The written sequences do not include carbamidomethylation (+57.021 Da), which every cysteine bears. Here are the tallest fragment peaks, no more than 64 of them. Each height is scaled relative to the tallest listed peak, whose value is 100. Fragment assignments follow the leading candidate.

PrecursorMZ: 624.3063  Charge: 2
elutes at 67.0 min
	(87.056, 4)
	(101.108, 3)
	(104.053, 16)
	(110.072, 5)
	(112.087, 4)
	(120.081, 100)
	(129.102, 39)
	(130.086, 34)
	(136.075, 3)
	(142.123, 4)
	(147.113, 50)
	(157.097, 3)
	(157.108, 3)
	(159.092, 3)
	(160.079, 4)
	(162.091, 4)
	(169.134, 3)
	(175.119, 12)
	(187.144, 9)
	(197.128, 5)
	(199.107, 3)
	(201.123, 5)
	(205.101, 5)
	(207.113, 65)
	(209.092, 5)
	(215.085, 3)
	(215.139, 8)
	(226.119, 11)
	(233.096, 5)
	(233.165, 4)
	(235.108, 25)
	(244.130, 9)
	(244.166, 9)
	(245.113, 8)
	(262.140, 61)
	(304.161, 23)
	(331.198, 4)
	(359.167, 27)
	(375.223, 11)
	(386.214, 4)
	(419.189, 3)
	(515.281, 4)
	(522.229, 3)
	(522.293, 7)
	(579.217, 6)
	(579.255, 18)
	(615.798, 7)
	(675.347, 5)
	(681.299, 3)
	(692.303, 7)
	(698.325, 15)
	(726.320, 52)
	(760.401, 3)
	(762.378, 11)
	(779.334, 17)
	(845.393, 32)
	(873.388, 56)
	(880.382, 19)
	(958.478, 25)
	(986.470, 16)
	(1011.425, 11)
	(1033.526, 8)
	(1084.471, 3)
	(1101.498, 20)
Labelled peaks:
- 101.108: imm. K
- 112.087: imm. R-NH3
- 120.081: imm. F
- 129.102: y1-H2O+
- 130.086: y1-NH3+
- 136.075: imm. Y
- 147.113: y1+
- 244.130: y2-H2O+
- 245.113: y2-NH3+
- 262.140: y2+
- 359.167: b3+
- 375.223: y3+
- 522.229: b4+
- 522.293: y4+
- 579.255: b5+
- 615.798: precursor-NH3++
- 698.325: a6+
- 726.320: b6+
- 845.393: a7+
- 873.388: b7+
- 958.478: a8+
- 986.470: b8+
- 1084.471: b9-NH3+
- 1101.498: b9+
Peptide matches: {"RSDYGFFIDK": "99%"}
Theoretical neutral mass: 1246.5982 Da; Matched intensity: 63%; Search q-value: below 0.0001; From protein: Sarcosine dehydrogenase, mitochondrial (sardh, A0A8C4NZ72); Protein's organism: Dicentrarchus labrax; Observed mass: 1246.598 Da; Order taken from the database: R1-D3

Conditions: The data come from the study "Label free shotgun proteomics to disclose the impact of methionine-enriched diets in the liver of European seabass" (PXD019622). The analysed material came from Dicentrarchus labrax. Proteolysis: trypsin. Tandem mass spectra were obtained on Q Exactive.